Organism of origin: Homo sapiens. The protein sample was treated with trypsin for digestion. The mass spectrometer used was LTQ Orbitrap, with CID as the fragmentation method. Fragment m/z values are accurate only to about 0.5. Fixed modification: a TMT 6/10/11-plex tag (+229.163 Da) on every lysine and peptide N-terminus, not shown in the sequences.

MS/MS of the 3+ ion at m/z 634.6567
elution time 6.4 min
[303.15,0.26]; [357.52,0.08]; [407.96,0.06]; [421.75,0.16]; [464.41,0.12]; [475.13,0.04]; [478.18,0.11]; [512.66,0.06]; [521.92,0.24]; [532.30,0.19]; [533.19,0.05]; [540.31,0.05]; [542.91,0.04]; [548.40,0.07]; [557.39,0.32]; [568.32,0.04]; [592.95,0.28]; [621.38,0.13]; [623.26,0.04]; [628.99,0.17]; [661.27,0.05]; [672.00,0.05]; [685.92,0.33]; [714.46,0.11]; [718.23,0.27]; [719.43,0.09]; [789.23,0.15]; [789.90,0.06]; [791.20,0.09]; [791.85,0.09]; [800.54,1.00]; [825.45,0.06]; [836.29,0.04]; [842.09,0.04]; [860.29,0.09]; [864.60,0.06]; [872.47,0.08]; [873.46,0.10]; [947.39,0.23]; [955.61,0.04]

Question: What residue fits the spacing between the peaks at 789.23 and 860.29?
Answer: Between the peaks lies a gap of 71.06, matching alanine (A), for which the residue mass is 71.04.

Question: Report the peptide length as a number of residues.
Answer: It has 17 residues.

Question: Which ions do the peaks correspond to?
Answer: 303.15 y3 +AGR | 475.13 y5 +GD | 532.30 y6 +G | 661.27 y7 +E | 718.23 y8 +G | 789.23 y9 +A | 860.29 y10 +A | 947.39 y11 +S | 955.61 b6 | 478.18 b6++ | 592.95 b9++ +SAA | 621.38 b10++ +G | 685.92 b11++ +E | 800.54 b14++ +GGD | 864.60 b16++ +AG | 568.32 b3-NH3 | 825.45 b5-NH3 | 548.40 b8-H2O++ | 421.75 b5++ or y10-H2O++ | 521.92 b7++ or y12-H2O++ | 557.39 a3 or b8++ | 714.46 b4 or b12++ | 791.85 b14-NH3++ or b14-H2O++ | 628.99 parent-H2O+++ | 533.19 y6 M+1

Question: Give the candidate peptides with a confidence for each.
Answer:
1. RQAEQLSAAGEGGDAGR	99%

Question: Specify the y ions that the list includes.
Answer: y3, y5, y6, y7, y8, y9, y10 and y11.

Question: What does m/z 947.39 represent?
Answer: m/z 947.39: y11, the last 11 residues (SAAGEGGDAGR), charge 1+.

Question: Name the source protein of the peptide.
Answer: RNA-binding protein PNO1 (PNO1, Q9NRX1), residues 30 to 46.

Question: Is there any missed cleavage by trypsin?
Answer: 1, located after R1.